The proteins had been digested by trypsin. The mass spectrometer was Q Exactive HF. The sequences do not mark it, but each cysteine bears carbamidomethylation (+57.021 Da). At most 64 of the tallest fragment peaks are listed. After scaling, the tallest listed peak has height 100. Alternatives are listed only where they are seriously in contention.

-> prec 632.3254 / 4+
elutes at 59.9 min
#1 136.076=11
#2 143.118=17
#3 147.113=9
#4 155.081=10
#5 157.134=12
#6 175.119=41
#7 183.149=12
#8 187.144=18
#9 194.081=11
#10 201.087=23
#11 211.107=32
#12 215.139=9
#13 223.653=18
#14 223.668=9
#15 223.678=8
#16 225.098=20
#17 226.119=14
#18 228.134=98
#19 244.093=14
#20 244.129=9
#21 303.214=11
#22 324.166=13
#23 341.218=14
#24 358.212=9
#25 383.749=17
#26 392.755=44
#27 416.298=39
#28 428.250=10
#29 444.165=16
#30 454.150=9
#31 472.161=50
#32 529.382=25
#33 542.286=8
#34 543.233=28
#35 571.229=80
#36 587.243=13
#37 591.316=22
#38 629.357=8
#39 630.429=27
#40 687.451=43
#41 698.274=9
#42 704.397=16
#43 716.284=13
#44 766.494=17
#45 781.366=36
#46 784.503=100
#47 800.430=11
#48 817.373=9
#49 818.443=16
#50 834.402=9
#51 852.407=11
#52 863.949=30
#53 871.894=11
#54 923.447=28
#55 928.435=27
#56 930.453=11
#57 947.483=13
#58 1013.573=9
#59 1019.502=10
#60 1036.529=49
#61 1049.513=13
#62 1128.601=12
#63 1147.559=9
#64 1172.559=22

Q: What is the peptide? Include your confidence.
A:
* SCSHVPLFVENKDNDPGTIIKR (firm, 99%)

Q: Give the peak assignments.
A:
ion	m/z
internal PG	155.08
y1	175.12
internal TI-CO	187.14
internal TI	215.14
internal SH	225.10
internal EN	244.09
internal KD	244.13
y2	303.21
internal SHV	324.17
internal PLF	358.21
y7-H2O 2+	383.75
y7 2+	392.76
y3	416.30
a4	444.17
b4-H2O	454.15
b4	472.16
y4	529.38
a5	543.23
b5	571.23
y5	630.43
y6	687.45
y7-H2O	766.49
b7	781.37
y7	784.50
b15 2+	871.89
b8	928.44
y9	1013.57
y10	1128.60